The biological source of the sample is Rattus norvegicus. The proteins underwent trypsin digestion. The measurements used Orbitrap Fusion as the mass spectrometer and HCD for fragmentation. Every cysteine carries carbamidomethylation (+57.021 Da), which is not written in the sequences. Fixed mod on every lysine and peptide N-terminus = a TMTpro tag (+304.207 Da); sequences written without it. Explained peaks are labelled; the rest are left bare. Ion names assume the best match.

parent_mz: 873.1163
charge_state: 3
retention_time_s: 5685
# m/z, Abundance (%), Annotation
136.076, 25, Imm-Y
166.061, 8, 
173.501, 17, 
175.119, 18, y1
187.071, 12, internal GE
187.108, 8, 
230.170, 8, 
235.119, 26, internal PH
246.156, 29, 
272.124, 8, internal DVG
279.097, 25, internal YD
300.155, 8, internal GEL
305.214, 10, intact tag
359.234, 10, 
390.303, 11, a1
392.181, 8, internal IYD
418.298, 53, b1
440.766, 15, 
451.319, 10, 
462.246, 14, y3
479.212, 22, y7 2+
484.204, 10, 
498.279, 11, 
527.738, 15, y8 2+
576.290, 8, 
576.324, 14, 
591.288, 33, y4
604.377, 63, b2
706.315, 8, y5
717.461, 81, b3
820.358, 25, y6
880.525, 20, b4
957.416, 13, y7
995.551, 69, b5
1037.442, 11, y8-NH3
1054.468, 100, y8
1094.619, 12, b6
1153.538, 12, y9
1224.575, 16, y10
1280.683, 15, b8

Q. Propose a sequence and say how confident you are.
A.
1. IWIYDVGELAVPHNDEWTR: 99%